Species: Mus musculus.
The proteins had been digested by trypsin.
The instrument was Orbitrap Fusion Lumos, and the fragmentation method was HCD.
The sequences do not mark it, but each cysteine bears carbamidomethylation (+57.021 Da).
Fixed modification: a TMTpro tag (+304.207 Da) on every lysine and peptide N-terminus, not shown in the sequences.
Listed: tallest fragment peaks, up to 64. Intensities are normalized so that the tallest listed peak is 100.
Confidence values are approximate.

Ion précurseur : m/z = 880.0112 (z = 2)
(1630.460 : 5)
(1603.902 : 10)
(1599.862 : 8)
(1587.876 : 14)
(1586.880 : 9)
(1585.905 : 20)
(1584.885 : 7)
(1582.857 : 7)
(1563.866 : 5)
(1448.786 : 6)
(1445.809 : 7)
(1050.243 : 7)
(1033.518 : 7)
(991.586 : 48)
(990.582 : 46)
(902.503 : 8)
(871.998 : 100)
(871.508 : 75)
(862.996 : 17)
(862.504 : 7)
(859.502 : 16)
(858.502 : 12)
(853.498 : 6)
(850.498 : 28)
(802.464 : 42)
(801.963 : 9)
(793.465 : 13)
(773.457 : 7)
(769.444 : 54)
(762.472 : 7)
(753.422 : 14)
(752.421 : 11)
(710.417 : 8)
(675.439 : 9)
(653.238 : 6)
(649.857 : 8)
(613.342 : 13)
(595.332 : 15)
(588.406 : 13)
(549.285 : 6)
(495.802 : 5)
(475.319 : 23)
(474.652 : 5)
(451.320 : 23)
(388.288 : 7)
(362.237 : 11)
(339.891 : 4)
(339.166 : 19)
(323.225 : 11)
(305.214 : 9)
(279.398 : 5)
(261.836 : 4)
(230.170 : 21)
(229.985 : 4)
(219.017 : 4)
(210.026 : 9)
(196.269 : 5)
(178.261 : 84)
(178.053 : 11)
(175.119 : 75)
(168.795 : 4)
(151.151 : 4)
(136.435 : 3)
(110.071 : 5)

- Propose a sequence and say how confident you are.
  {"GLLSSLDHTSIRR": "99%"}

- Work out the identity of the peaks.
  175.119: y1 +R
769.444: y6
362.237: b1 +G
475.319: b2 +L
588.406: b3 +L
675.439: b4 +S
762.472: b5 +S
990.582: b7 +LD
752.421: y6-NH3
110.071: immonium H
305.214: whole tag
991.586: b7 M+1

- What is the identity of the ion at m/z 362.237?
  You are looking at b1 at m/z 362.237, which corresponds to the first residue (G), charge 1+.

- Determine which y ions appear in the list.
  y1 and y6.